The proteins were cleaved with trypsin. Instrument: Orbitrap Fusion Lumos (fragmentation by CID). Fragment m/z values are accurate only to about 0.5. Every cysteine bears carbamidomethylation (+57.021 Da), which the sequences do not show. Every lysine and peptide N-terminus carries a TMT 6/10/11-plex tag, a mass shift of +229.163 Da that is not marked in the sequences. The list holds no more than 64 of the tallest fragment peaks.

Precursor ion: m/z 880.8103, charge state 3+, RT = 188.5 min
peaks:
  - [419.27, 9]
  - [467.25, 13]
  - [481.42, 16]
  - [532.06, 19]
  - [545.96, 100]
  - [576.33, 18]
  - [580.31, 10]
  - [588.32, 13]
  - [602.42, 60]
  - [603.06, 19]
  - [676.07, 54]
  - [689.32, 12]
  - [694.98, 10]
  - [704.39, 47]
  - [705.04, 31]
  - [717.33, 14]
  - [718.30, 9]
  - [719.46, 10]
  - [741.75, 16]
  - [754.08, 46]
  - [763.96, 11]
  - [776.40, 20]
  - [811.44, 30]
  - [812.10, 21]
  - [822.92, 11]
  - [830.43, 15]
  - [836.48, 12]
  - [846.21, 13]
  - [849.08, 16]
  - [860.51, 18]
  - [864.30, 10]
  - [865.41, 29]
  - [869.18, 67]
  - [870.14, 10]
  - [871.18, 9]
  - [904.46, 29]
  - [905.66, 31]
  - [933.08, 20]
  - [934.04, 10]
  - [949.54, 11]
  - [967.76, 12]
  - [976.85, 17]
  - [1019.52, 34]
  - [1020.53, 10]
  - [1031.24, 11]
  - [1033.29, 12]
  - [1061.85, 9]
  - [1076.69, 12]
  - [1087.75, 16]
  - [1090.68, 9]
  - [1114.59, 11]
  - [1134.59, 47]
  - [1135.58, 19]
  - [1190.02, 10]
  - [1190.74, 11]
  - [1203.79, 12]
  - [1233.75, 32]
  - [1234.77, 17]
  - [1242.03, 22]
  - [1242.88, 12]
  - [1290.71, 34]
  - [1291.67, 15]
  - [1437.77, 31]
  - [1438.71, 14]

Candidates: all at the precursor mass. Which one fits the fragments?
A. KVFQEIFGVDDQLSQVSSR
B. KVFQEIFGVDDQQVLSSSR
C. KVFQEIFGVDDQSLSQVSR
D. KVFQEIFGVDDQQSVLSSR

Option C, KVFQEIFGVDDQSLSQVSR. b and y ion matches: 22 for A, 20 for B, 25 for C and 20 for D.

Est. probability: 0.90
Marked peaks: 545.96 -> b5 2+; 869.18 -> b11 2+; 602.42 -> b6 2+; 676.07 -> b7 2+; 704.39 -> b8 2+; 1134.59 -> y10; 754.08 -> b9 2+; 1290.71 -> y12; 1019.52 -> y9; 1233.75 -> b18 2+ or y11; 1437.77 -> y13; 811.44 -> b10 2+; 904.46 -> y8 or y16 2+; 933.08 -> b12 2+; 1135.58 -> y10 isotope; 576.33 -> y5; 976.85 -> b13 2+; 481.42 -> b4 2+; 1291.67 -> y12 isotope; 1438.71 -> y13 isotope; 1203.79 -> b6; 1076.69 -> b15 2+; 1033.29 -> b14 2+; 689.32 -> y6; 967.76 -> b13-H2O 2+; 719.46 -> y13 2+; 1020.53 -> y9 isotope; 1090.68 -> b5